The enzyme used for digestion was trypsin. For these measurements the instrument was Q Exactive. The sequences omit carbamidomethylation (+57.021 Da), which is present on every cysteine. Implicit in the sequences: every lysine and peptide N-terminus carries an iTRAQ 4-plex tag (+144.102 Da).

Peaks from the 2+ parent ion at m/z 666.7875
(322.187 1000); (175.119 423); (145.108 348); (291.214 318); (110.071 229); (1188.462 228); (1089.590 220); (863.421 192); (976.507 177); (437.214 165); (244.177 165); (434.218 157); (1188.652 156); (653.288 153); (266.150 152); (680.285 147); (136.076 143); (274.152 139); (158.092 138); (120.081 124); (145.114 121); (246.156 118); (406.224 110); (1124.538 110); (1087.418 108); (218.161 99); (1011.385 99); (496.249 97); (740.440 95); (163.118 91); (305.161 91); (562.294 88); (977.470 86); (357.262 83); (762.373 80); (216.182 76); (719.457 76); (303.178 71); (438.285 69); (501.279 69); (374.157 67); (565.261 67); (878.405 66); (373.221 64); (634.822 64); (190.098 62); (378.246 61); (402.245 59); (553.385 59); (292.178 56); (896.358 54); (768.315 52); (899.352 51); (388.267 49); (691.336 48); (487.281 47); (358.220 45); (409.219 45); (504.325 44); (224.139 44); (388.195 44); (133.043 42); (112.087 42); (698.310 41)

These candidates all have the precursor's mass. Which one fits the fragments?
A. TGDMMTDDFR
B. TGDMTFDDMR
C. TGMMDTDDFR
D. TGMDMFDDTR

Answer: C, TGMMDTDDFR.

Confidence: 0.99
Fragment matches:
m/z 112.09: imm(R-NH3)
m/z 120.08: imm(F)
m/z 145.11: cleaved tag
m/z 158.09: y1-NH3
m/z 175.12: y1
m/z 218.16: a1
m/z 246.16: b1
m/z 303.18: b2
m/z 305.16: y2-NH3
m/z 322.19: y2
m/z 406.22: a3
m/z 434.22: b3
m/z 437.21: y3
m/z 565.26: b4
m/z 653.29: y5
m/z 680.29: b5
m/z 768.32: y6
m/z 896.36: b7
m/z 899.35: y7
m/z 1011.39: b8
m/z 1087.42: y9